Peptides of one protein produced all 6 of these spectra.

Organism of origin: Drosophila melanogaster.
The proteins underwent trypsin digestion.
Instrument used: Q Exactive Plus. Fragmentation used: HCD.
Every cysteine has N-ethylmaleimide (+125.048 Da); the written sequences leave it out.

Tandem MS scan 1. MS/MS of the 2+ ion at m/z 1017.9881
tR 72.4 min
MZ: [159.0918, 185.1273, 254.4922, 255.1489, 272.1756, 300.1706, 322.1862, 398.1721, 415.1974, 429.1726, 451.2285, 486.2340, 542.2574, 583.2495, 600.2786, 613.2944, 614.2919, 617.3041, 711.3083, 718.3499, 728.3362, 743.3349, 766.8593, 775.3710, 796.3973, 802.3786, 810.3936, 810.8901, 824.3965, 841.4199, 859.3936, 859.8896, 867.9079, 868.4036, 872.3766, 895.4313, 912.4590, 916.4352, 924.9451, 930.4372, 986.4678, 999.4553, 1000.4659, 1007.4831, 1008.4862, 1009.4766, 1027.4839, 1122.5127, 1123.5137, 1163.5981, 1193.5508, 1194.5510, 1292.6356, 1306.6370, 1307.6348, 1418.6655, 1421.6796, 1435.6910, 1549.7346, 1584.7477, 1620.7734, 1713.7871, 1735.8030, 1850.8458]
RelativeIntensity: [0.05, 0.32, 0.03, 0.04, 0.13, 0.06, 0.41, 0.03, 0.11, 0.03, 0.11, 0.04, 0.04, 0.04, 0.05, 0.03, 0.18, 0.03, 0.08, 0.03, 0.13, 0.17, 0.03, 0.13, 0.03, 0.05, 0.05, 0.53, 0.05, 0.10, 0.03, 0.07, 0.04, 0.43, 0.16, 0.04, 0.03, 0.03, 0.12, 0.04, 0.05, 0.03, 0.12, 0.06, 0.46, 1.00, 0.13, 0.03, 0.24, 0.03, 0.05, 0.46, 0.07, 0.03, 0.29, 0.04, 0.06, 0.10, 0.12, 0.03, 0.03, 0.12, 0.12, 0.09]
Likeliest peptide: WLDANQLADK(+8)EEYEHR(+10), confident
Peak annotations: imm. W = 159.0918, y1 = 185.1273, a2 = 272.1756, b2 = 300.1706, y2 = 322.1862, b3 = 415.1974, int DANQ = 429.1726, y3 = 451.2285, b4 = 486.2340, b5-NH3 = 583.2495, b5 = 600.2786, y4 = 614.2919, b6-NH3 = 711.3083, y11++ = 718.3499, b6 = 728.3362, y5 = 743.3349, y12-NH3++ = 766.8593, y12++ = 775.3710, y13-NH3++ = 802.3786, y13++ = 810.8901, b7-NH3 = 824.3965, b7 = 841.4199, y14-H2O++ = 859.3936, y14-NH3++ = 859.8896, y14++ = 868.4036, y6 = 872.3766, b8-NH3 = 895.4313, b8 = 912.4590, y15-NH3++ = 916.4352, y15++ = 924.9451, y7 = 1008.4862, p-NH3++ = 1009.4766, b9 = 1027.4839, y8 = 1123.5137, b10 = 1163.5981, y9 = 1194.5510, b11 = 1292.6356, y10 = 1307.6348, y11-NH3 = 1418.6655, b12 = 1421.6796, y11 = 1435.6910, y12 = 1549.7346, b13 = 1584.7477, y13 = 1620.7734, b14 = 1713.7871, y14 = 1735.8030, b15 = 1850.8458

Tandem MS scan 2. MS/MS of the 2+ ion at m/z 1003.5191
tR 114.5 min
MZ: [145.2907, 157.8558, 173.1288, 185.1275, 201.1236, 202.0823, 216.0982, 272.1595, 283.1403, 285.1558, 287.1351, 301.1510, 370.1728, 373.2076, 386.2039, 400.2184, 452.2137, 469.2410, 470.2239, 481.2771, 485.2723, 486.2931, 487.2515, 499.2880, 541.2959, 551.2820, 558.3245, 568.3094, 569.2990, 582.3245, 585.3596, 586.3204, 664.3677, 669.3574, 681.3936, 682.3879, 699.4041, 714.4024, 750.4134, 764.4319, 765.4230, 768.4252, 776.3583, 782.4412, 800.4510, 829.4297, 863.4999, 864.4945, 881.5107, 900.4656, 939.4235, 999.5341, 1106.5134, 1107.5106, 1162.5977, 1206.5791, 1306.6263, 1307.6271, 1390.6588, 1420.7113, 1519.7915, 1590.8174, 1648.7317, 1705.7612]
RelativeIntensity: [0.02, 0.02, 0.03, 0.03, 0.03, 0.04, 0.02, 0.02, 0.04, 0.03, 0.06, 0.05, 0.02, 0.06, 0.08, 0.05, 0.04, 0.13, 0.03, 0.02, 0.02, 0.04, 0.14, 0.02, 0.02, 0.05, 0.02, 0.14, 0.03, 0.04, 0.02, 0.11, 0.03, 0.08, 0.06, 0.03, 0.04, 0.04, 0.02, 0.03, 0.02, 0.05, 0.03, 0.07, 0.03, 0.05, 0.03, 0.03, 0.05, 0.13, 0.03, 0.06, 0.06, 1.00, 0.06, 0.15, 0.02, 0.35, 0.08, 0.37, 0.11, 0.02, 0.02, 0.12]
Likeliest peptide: TVTNAVITVPAYFNDSQR(+10), confident
Peak annotations: a2 = 173.1288, y1 = 185.1275, b2 = 201.1236, int TN = 216.0982, int NAV = 285.1558, int TNA = 287.1351, int VTNA = 386.2039, y3 = 400.2184, b5-H2O = 469.2410, b5-NH3 = 470.2239, b5 = 487.2515, a6 = 558.3245, b6-H2O = 568.3094, b6-NH3 = 569.2990, b6 = 586.3204, b7-H2O = 681.3936, b7 = 699.4041, y6 = 776.3583, b8-H2O = 782.4412, b8 = 800.4510, b9-H2O = 881.5107, y7 = 939.4235, y9 = 1107.5106, y10 = 1206.5791, y11 = 1307.6271, y12 = 1420.7113, y13 = 1519.7915, y14 = 1590.8174

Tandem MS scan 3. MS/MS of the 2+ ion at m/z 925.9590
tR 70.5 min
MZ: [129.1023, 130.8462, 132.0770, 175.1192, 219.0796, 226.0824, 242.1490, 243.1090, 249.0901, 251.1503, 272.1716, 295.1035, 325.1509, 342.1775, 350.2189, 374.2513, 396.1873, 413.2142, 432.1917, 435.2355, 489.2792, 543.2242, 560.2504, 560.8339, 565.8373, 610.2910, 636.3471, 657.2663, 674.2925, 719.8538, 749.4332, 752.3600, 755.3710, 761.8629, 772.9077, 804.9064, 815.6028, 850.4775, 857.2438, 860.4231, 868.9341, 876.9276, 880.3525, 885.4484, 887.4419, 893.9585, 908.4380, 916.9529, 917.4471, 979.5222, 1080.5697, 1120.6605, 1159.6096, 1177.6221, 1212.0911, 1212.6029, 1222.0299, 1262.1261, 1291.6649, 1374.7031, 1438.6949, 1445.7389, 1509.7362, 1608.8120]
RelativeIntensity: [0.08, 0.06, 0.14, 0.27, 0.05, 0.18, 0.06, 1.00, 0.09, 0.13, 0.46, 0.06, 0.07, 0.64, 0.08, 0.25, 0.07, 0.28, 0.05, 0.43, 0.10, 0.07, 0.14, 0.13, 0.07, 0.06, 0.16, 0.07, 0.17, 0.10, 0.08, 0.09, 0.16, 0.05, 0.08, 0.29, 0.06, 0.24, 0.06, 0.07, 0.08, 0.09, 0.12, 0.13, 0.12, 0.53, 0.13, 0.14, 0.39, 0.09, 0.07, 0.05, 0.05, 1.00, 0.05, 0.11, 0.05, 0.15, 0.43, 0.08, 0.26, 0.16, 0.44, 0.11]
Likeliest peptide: NQVAM(ox)NPTQ(deam)TIFDAKR, confident
Peak annotations: y1 = 175.1192, int AM(ox) = 219.0796, b2-NH3 = 226.0824, b2 = 243.1090, b3-NH3 = 325.1509, b3 = 342.1775, y3 = 374.2513, b4-NH3 = 396.1873, b4 = 413.2142, int VAM(ox)N = 432.1917, y4 = 489.2792, b5-NH3 = 543.2242, b5 = 560.2504, b6-CH4SO = 610.2910, y5 = 636.3471, b6-NH3 = 657.2663, b6 = 674.2925, y12++ = 719.8538, y6 = 749.4332, y13++ = 755.3710, y14-CH4SO++ = 772.9077, y14++ = 804.9064, y7 = 850.4775, y15-NH3++ = 860.4231, y15++ = 868.9341, p-CH4SO++ = 893.9585, p-H2O++ = 916.9529, p-NH3++ = 917.4471, y8 = 979.5222, y9 = 1080.5697, y10-H2O = 1159.6096, y10 = 1177.6221, y11 = 1291.6649, y12-CH4SO = 1374.7031, y12 = 1438.6949, y13-CH4SO = 1445.7389, y13 = 1509.7362, y14 = 1608.8120

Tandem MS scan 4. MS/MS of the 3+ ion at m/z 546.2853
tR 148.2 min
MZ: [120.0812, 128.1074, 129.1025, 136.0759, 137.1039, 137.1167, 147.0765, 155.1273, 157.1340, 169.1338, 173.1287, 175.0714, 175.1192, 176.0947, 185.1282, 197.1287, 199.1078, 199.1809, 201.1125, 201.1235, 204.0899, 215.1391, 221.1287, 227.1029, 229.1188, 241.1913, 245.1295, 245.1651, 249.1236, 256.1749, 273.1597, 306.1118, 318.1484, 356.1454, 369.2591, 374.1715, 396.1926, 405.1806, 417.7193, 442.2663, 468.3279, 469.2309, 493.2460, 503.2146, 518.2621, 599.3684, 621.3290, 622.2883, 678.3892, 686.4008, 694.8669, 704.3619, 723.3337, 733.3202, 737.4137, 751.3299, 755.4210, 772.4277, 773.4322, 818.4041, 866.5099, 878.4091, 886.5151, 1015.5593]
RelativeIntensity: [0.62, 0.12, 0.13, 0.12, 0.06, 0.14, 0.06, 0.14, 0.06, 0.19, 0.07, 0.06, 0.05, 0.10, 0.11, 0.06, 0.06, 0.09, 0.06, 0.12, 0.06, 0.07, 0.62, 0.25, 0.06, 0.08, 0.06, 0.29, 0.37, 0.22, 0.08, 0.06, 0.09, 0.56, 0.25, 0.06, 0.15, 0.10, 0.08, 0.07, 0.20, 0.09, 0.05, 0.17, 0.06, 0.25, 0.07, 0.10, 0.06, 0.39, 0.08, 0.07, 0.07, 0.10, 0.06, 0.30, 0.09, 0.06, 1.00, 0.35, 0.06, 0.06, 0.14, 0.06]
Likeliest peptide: TFFPEEISSMVLTK(+8), confident
Peak annotations: imm. F = 120.0812, y1-H2O = 137.1167, int SS-CO = 147.0765, y1 = 155.1273, int IS-CO = 173.1287, int SS = 175.0714, int LT-H2O = 197.1287, int PE-CO = 199.1078, int IS = 201.1235, int LT = 215.1391, a2 = 221.1287, int PE = 227.1029, int FP = 245.1295, b2 = 249.1236, y2 = 256.1749, int SSM = 306.1118, int SMV = 318.1484, int PEE = 356.1454, y3 = 369.2591, int FPE = 374.1715, b3 = 396.1926, int SSMV = 405.1806, y4 = 468.3279, int PEEI = 469.2309, b4 = 493.2460, int FPEE = 503.2146, y5 = 599.3684, y11++ = 621.3290, b5 = 622.2883, y6 = 686.4008, y12++ = 694.8669, a6 = 723.3337, b6-H2O = 733.3202, b6 = 751.3299, y7-H2O = 755.4210, y7 = 773.4322, y8 = 886.5151, y9 = 1015.5593

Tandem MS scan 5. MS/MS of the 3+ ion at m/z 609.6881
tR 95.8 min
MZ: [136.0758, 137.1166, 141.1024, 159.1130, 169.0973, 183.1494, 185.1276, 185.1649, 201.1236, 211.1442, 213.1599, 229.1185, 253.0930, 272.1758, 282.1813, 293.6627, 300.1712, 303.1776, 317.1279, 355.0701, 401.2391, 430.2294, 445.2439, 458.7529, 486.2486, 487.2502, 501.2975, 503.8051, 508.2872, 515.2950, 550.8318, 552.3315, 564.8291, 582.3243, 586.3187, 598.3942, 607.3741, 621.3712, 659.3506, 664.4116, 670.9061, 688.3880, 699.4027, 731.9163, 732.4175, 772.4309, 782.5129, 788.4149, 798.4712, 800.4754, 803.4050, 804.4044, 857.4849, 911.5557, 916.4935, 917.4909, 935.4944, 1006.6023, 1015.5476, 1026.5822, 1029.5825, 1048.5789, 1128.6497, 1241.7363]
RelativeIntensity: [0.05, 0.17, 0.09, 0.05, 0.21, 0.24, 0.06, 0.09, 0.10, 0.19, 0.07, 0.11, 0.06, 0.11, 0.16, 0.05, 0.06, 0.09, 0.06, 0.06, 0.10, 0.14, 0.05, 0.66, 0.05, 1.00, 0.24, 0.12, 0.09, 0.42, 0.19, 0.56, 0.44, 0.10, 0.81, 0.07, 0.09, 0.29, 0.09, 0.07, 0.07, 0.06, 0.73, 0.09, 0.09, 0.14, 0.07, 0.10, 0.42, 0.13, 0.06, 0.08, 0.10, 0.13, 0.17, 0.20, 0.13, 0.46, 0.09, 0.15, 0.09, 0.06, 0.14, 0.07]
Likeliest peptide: LDK(+8)SVIHDIVLVGGSTR(+10), confident
Peak annotations: y1 = 185.1276, int VI-CO = 185.1649, a2 = 201.1236, int VI = 213.1599, b2 = 229.1185, int HD = 253.0930, y6++ = 293.6627, b7++ = 401.2391, y4 = 430.2294, b8++ = 458.7529, y5 = 487.2502, b9++ = 515.2950, b10++ = 564.8291, y11++ = 582.3243, y6 = 586.3187, b11++ = 621.3712, b6 = 664.4116, b12++ = 670.9061, y7 = 699.4027, y14++ = 731.9163, y14++ isotope = 732.4175, y8 = 798.4712, y16++ = 857.4849, y9 = 911.5557, b8 = 916.4935, b8 isotope = 917.4909, y10 = 1026.5822, b9 = 1029.5825, b10 = 1128.6497, b11 = 1241.7363

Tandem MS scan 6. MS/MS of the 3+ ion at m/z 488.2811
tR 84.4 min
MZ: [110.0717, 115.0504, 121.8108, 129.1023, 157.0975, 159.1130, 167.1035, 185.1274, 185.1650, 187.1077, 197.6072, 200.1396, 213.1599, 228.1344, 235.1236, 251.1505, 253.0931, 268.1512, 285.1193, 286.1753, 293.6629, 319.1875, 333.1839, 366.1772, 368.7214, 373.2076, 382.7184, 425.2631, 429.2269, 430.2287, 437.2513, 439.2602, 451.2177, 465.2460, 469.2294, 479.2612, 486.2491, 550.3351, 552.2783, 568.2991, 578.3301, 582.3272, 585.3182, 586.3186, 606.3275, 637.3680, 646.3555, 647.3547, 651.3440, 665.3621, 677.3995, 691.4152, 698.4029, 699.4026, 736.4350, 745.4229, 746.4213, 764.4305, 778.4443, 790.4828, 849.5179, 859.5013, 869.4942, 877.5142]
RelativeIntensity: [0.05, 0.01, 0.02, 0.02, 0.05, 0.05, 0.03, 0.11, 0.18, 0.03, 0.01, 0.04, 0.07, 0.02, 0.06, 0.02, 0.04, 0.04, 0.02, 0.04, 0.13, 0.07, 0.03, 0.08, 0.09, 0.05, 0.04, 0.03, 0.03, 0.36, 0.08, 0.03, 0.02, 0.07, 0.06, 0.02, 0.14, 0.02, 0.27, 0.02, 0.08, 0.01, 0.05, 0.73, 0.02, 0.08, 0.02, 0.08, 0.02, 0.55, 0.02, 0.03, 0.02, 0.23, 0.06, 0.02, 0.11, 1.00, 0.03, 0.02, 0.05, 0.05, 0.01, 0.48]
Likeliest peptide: SVIHDIVLVGGSTR(+10), confident
Peak annotations: imm. H = 110.0717, int GG = 115.0504, int VG-CO = 129.1023, int VG = 157.0975, a2 = 159.1130, y1 = 185.1274, int VI-CO = 185.1650, b2 = 187.1077, int VI = 213.1599, y5-H2O++ = 235.1236, int IH = 251.1505, int HD = 253.0931, y2 = 286.1753, y6++ = 293.6629, b6++ = 333.1839, int IHD = 366.1772, y3 = 373.2076, b7++ = 382.7184, y4 = 430.2287, b4 = 437.2513, b8++ = 439.2602, int VIHD = 465.2460, int IHDI = 479.2612, b5 = 552.2783, y11++ = 582.3272, y6 = 586.3186, a6 = 637.3680, b6-H2O = 647.3547, b6 = 665.3621, y7 = 699.4026, a7 = 736.4350, b7-H2O = 746.4213, b7 = 764.4305, a8 = 849.5179, b8-H2O = 859.5013, b8 = 877.5142

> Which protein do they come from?
Heat shock 70 kDa protein cognate 4 (Hsc70-4, P11147).

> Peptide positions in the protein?
NQVAMNPTQTIFDAKR (57-72), TFFPEEISSMVLTK (113-126), TVTNAVITVPAYFNDSQR (138-155), LDKSVIHDIVLVGGSTR (326-342), SVIHDIVLVGGSTR (329-342), WLDANQLADKEEYEHR (580-595).

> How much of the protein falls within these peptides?
Of 651 residues, they cover 81 (12%).